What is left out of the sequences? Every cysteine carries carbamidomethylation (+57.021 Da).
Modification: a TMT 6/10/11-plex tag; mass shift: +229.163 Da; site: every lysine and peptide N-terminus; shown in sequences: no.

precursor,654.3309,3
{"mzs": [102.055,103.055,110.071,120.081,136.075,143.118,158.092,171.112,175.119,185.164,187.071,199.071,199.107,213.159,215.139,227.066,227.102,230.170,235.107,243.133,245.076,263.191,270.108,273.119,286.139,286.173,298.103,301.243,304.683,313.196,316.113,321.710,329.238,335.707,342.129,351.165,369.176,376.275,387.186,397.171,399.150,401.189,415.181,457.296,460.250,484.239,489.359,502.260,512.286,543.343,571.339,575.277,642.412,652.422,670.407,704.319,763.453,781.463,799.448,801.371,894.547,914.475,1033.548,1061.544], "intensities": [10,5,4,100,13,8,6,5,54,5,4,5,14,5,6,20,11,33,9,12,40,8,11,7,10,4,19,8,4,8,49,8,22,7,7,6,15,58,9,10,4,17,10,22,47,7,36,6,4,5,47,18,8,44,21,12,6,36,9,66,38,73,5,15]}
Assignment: VQNVEDFVPEDGLDR, high, 99%
PTMs: only the fixed ones
Precursor error: -1.6 ppm
Cleavages seen: 12 of 14
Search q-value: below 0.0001
Taxon: Mus musculus
Neutral mass: 1959.971 Da
Order taken from the database: G12-D14
What each peak is:
102.055 → immonium E
120.081 → immonium F
143.118 → GL-CO internal
158.092 → y1-NH3
171.112 → GL internal
175.119 → y1
199.107 → PE-CO internal
227.066 → ED-H2O internal
227.102 → PE internal
230.170 → cleaved tag
245.076 → ED internal
273.119 → y2-NH3
286.139 → DGL internal
301.243 → a1
329.238 → b1
342.129 → PED internal
399.150 → PEDG internal
401.189 → y7++
415.181 → EDGL internal
457.296 → b2
460.250 → y4
543.343 → a3
571.339 → b3
575.277 → y5
642.412 → a4
670.407 → b4
704.319 → y6
799.448 → b5
801.371 → y7
914.475 → b6
1033.548 → a7
1061.544 → b7

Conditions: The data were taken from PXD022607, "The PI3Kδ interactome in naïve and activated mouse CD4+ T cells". Species: Mus musculus. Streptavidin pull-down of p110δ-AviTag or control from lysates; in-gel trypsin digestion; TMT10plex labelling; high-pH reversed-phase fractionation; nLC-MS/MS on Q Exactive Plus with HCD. Protease used: trypsin. Instrument: Q Exactive Plus, HCD.